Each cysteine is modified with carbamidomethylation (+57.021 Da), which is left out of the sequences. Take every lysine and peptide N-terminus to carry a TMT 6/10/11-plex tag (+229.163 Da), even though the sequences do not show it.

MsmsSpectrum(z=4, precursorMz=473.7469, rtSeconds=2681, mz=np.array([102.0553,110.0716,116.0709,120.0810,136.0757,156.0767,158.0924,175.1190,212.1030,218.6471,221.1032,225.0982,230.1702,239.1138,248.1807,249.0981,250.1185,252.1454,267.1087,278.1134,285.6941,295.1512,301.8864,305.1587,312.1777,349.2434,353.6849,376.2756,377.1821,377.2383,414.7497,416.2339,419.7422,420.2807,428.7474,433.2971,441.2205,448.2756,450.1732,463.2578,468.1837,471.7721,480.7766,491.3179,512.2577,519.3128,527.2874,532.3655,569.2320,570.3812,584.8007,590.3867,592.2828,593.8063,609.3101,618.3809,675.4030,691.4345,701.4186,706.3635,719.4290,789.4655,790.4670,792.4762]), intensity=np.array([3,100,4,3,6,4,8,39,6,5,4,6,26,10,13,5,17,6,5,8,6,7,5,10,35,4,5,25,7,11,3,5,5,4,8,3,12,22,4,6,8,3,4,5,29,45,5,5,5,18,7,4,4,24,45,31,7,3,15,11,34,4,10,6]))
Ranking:
1. FAAVTHSQDPPAEHR (prob. 0.99)
Mods: only the fixed ones | Formula: C80[13C]4H127N24[15N]O25 | Calculated monoisotopic mass: 1890.9539 Da | Backbone bonds with an ion: 12 of 14 | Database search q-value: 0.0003 | Neutral mass: 1890.958 Da
Assigned peaks: 110.0716 [immonium H]; 609.3101 [y5]; 519.3128 [b3]; 175.1190 [y1]; 312.1777 [y2]; 719.4290 [b5]; 618.3809 [b4]; 512.2577 [y4]; 230.1702 [tag ion]; 593.8063 [b9++]; 448.2756 [b2]; 701.4186 [b5-H2O]; 441.2205 [y3]; 377.2383 [b1]; 706.3635 [y6]; 305.1587 [y5++]; 239.1138 [internal TH]; 428.7474 [b6++]; 158.0924 [y1-NH3]; 468.1837 [internal HSQD]; 295.1512 [y2-NH3]; 584.8007 [b9-H2O++]; 463.2578 [b7-H2O++]; 225.0982 [internal HS]; 353.6849 [y6++]; 249.0981 [internal EH-H2O]; 527.2874 [b8-H2O++]; 267.1087 [internal EH]; 491.3179 [a3]; 419.7422 [b6-H2O++]; 221.1032 [internal TH-H2O]; 592.2828 [y5-NH3]; 590.3867 [a4]; 420.2807 [a2]; 349.2434 [a1]; 120.0810 [immonium F]; 102.0553 [immonium E]; 691.4345 [a5]

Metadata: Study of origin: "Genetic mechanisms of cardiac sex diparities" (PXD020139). This one is from Mus musculus. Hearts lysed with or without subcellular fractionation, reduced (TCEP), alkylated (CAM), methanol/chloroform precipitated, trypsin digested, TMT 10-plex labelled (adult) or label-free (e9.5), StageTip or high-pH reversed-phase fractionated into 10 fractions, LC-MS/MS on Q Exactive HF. Experimental condition: material: heart; mixed conditions: sexes and strains or genotypes in one TMT set; fraction: 3. The peptides result from digestion with trypsin. Instrument and fragmentation method: Q Exactive HF, HCD.